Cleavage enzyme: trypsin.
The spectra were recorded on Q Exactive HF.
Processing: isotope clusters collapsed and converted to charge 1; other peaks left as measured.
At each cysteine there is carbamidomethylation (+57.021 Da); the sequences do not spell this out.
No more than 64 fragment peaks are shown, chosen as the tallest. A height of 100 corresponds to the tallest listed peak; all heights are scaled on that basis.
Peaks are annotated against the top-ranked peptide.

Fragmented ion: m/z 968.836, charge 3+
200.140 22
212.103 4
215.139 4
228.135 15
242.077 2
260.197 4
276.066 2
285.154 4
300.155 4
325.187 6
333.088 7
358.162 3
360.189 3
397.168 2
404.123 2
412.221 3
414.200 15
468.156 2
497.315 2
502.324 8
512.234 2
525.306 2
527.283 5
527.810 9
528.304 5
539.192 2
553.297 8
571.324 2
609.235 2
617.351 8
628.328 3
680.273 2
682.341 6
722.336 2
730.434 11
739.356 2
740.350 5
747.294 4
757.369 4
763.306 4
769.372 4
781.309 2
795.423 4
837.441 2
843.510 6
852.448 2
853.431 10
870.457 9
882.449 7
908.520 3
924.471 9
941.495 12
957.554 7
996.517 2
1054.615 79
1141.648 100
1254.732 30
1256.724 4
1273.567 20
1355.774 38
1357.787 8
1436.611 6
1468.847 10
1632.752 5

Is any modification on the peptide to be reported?
Nope.

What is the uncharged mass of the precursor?
2903.486 Da, from (m/z − 1.00728) × 3.

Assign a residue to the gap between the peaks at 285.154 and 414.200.
The separation is 129.046, consistent with glutamate (E) at residue mass 129.043.

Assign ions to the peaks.
260.197 → y2 +LK
502.324 → y4 +EL
617.351 → y5 +D
730.434 → y6 +L
843.510 → y7 +L
957.554 → y8 +N
1054.615 → y9 +P
527.810 → y9^2
1141.648 → y10 +S
571.324 → y10^2
1254.732 → y11 +I
1355.774 → y12 +T
1468.847 → y13 +L
228.135 → b2 +NI
285.154 → b3 +G
414.200 → b4 +E
527.283 → b5 +I
628.328 → b6 +T
757.369 → b7 +E
870.457 → b8 +L
941.495 → b9 +A
1273.567 → b12 +GCD
397.168 → b4-17
739.356 → b7-18
740.350 → b7-17
852.448 → b8-18
853.431 → b8-17
924.471 → b9-17
1632.752 → b15-18
200.140 → a2
212.103 → int PN
215.139 → int IT
276.066 → int CD
300.155 → int IGE
325.187 → int PNL
333.088 → int GCD
358.162 → int LDE
404.123 → int AGCD
412.221 → int ISPN
553.297 → int PNLLD
682.341 → int PNLLDE

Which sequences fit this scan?
NIGEITELAGCDYLTISPNLLDELLK [0.99]

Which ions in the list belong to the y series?
y2, y4, y5, y6, y7, y8, y9, y10, y11, y12 and y13.